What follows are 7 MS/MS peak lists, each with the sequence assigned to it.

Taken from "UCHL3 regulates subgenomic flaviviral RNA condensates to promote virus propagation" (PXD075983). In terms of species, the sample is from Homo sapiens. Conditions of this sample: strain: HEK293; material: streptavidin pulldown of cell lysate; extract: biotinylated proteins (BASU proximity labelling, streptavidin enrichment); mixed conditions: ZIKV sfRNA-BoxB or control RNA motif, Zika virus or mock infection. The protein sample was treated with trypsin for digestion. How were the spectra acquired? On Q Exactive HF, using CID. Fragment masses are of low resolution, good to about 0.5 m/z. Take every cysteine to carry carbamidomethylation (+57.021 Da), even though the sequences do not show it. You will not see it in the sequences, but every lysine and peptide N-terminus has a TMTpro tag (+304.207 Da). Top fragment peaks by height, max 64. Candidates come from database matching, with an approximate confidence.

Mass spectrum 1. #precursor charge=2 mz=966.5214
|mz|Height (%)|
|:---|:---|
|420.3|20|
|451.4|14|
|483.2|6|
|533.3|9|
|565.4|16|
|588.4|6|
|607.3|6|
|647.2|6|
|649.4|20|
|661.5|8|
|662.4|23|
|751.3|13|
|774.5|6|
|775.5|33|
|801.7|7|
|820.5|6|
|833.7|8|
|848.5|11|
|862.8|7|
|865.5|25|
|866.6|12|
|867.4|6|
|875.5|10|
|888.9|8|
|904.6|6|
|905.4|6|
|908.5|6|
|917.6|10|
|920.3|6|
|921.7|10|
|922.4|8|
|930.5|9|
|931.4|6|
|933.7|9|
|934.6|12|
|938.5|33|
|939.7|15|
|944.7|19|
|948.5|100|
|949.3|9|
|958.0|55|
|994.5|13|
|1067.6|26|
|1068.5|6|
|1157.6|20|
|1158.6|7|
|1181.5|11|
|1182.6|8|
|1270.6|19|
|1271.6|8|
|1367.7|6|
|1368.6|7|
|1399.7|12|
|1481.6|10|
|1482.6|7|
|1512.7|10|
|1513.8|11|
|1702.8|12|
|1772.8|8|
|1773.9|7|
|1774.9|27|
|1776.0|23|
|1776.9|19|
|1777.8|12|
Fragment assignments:
420.3 → b1
451.4 → y1
533.3 → b2
565.4 → y2
662.4 → b3
751.3 → y3
775.5 → b4
848.5 → y4-NH3
865.5 → y4
866.6 → y4 13C
938.5 → b5
939.7 → b5 13C
994.5 → y5
1067.6 → b6
1068.5 → b6 13C
1157.6 → y6
1158.6 → y6 13C
1181.5 → b7
1182.6 → b7 13C
1270.6 → y7
1271.6 → y7 13C
1367.7 → b8
1368.6 → b8 13C
1399.7 → y8
1481.6 → b9
1482.6 → b9 13C
1512.7 → y9
1513.8 → y9 13C
Candidate peptides:
1. DLELYENWNK	0.99
Modifications: only the fixed ones
Molecular formula: C76[13C]14H136N16[15N]4O26
Species: Homo sapiens
Order taken from the database: none

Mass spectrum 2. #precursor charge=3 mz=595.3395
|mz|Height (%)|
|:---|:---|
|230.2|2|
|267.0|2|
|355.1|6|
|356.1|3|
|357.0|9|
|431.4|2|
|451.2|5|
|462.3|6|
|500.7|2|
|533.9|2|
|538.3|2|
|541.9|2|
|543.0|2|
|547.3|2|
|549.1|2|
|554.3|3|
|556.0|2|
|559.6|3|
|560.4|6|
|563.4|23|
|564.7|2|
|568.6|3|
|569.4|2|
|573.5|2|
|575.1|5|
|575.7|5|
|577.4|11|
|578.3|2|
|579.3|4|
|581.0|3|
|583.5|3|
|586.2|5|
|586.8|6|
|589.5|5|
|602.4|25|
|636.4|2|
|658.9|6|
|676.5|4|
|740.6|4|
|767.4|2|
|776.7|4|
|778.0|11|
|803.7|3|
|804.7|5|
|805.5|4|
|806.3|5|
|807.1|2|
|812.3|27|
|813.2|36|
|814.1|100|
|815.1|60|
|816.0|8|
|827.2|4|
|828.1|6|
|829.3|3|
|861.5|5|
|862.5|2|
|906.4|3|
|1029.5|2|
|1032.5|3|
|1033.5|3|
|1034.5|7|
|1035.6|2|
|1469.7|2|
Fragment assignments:
431.4 → y5++
451.2 → y1
462.3 → b6++
547.3 → b3
575.1 → b8++
579.3 → y2
589.5 → prec-H2O+++
636.4 → y3
767.4 → b5
861.5 → y5
862.5 → y5 13C
Candidate peptides:
1. GGQGYRPQGQK	0.90
Modifications: only the fixed ones
Molecular formula: C65[13C]14H128N20[15N]4O22
Species: Homo sapiens
Order taken from the database: G1-Q3, G4-Y5, P7-Q8

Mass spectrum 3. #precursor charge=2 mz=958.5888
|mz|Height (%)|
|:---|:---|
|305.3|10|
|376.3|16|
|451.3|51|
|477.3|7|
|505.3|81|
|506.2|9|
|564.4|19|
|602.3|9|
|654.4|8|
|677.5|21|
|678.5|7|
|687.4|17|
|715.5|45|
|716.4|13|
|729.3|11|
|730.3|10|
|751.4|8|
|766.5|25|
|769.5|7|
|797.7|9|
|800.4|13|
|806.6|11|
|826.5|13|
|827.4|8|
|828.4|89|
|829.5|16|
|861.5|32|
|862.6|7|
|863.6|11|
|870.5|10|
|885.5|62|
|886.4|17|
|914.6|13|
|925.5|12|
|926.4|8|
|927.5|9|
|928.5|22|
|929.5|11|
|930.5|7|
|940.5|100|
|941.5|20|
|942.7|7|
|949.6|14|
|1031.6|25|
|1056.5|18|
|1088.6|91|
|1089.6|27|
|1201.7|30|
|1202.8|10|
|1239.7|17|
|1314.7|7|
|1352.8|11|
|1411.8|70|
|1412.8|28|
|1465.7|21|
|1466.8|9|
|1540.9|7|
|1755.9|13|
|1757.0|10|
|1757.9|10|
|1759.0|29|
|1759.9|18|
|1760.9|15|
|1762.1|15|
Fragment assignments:
376.3 → b1
451.3 → y1
477.3 → a2
505.3 → b2
506.2 → b2 13C
564.4 → y2
602.3 → b3
677.5 → y3
678.5 → y3 13C
687.4 → a4
715.5 → b4
716.4 → b4 13C
806.6 → y4
828.4 → b5
829.5 → b5 13C
863.6 → y5
885.5 → b6
886.4 → b6 13C
928.5 → a7
949.6 → prec-H2O++
1031.6 → y7
1088.6 → y8
1089.6 → y8 13C
1201.7 → y9
1202.8 → y9 13C
1239.7 → b10
1314.7 → y10
1352.8 → b11
1411.8 → y11
1412.8 → y11 13C
1465.7 → b12
1466.8 → b12 13C
1540.9 → y12
Candidate peptides:
1. AEPLLGAPGELLK	0.99
Modifications: only the fixed ones
Molecular formula: C76[13C]14H152N16[15N]4O24
Species: Homo sapiens
Order taken from the database: A7-P8

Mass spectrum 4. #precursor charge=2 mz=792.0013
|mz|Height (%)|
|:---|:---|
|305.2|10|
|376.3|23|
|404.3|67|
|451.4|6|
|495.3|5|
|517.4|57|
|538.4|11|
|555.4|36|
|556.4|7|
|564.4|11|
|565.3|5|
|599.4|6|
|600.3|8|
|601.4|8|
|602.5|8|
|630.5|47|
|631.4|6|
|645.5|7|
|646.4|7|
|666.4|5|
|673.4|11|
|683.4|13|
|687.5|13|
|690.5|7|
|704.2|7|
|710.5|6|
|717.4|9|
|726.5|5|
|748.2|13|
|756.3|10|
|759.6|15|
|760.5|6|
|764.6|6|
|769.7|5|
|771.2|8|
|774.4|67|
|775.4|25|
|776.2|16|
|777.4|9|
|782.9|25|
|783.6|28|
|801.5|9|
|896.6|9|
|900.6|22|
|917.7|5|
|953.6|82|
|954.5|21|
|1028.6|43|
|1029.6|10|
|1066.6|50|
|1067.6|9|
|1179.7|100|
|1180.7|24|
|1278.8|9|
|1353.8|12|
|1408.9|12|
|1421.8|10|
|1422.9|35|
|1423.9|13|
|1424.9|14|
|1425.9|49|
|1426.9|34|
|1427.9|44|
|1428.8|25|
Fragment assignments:
376.3 → a1
404.3 → b1
517.4 → b2
538.4 → y5-NH3
555.4 → y5
556.4 → y5 13C
602.5 → a3
630.5 → b3
631.4 → b3 13C
666.4 → y6-NH3
683.4 → y6
687.5 → b4
782.9 → prec-H2O++
801.5 → b5
896.6 → y8
900.6 → b6
953.6 → y9
954.5 → y9 13C
1028.6 → b7
1029.6 → b7 13C
1066.6 → y10
1067.6 → y10 13C
1179.7 → y11
1180.7 → y11 13C
1278.8 → b10-NH3
1408.9 → b11
Candidate peptides:
1. VLIGNVQPGILR	0.99
Modifications: only the fixed ones
Molecular formula: C66[13C]7H128N18[15N]2O18
Species: Homo sapiens
Order taken from the database: P8-L11

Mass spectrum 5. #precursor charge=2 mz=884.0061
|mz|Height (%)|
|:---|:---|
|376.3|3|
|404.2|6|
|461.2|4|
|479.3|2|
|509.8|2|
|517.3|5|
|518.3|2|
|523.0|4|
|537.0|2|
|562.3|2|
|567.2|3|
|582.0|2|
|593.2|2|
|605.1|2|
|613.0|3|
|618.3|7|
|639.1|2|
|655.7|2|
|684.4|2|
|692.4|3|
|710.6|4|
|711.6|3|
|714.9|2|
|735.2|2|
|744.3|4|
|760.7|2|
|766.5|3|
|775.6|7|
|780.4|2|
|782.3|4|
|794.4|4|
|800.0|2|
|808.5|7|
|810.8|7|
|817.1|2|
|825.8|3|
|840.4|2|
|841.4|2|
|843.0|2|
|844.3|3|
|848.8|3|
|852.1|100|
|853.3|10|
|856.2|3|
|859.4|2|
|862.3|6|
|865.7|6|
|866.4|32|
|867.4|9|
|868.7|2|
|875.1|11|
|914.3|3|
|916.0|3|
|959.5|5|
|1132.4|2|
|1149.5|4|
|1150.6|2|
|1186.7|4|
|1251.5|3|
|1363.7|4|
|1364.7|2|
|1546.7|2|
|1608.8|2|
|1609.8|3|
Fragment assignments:
376.3 → a1
404.2 → b1
517.3 → b2
518.3 → b2 13C
618.3 → b3
808.5 → y6
875.1 → prec-H2O++
959.5 → b6
1149.5 → y9
1150.6 → y9 13C
1363.7 → y11
1364.7 → y11 13C
Candidate peptides:
1. VITPEDLLFLM(ox)R	0.90
Modifications: oxidation on M11
Molecular formula: C75[13C]7H136N16[15N]2O22S
Species: Homo sapiens
Order taken from the database: P4-D6, L7-R12

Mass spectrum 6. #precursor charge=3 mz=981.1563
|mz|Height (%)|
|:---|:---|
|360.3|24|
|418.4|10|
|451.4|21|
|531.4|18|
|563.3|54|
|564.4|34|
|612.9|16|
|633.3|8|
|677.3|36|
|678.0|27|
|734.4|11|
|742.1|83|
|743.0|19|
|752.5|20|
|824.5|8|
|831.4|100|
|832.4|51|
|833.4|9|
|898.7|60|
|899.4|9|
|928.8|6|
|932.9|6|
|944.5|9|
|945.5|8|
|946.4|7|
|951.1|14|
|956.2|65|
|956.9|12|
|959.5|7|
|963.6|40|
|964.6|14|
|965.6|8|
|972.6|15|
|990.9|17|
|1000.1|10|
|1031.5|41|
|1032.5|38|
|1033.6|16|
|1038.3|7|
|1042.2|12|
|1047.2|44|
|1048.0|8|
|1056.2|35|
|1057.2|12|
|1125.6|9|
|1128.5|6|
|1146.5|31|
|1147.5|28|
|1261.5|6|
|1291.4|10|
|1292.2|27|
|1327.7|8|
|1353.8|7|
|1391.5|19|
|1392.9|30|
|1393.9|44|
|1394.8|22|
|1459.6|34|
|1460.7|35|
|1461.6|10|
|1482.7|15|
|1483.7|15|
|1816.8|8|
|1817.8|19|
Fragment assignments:
360.3 → y4
563.3 → b5++
612.9 → b6++
633.3 → y7
677.3 → b7++
734.4 → y8
742.1 → b8++
824.5 → b2
831.4 → y9
832.4 → y9 13C
898.7 → b11++
944.5 → y10
956.2 → b12++
1031.5 → y11
1047.2 → b14-H2O++
1056.2 → b14++
1125.6 → b5
1128.5 → y12-H2O
1146.5 → y12
1147.5 → y12 13C
1261.5 → y13
1291.4 → b19++
1353.8 → b7
1459.6 → y15
1460.7 → y15 13C
1482.7 → b8
1483.7 → b8 13C
1816.8 → y18
Candidate peptides:
1. SKEGDVEEPTDDSLPTTGDAGGR	0.99
Modifications: only the fixed ones
Molecular formula: C109[13C]14H199N29[15N]4O49
Species: Homo sapiens
Order taken from the database: S1-K2, E3-D5, P9-T10, T17-D19, A20-R23

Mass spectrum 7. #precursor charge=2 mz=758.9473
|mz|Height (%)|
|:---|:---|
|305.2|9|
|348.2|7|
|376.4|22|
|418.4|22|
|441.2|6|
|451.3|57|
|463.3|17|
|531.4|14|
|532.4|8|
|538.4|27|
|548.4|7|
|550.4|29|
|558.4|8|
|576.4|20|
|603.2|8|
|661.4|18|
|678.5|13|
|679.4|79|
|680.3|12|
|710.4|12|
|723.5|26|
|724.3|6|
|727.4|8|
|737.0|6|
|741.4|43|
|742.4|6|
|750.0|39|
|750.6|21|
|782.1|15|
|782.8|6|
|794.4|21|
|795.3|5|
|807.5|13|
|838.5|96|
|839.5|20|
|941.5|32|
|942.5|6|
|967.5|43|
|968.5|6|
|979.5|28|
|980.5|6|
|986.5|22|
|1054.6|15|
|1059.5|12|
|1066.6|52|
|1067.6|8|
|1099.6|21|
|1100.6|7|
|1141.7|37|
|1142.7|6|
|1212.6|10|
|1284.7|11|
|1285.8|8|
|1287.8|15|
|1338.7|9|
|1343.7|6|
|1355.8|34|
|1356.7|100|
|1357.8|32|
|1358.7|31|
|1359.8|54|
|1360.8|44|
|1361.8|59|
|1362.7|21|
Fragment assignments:
418.4 → b1
451.3 → y1
531.4 → b2
538.4 → y2
550.4 → y7++
661.4 → b3-NH3
678.5 → b3
710.4 → y4
750.0 → prec-H2O++
807.5 → b4
839.5 → y5
979.5 → b6
980.5 → b6 13C
986.5 → y6
1066.6 → b7
1067.6 → b7 13C
1099.6 → y7
1100.6 → y7 13C
Candidate peptides:
1. LLFEGDSK	0.99
Modifications: only the fixed ones
Molecular formula: C57[13C]14H115N11[15N]4O20
Species: Homo sapiens
Order taken from the database: G5-D6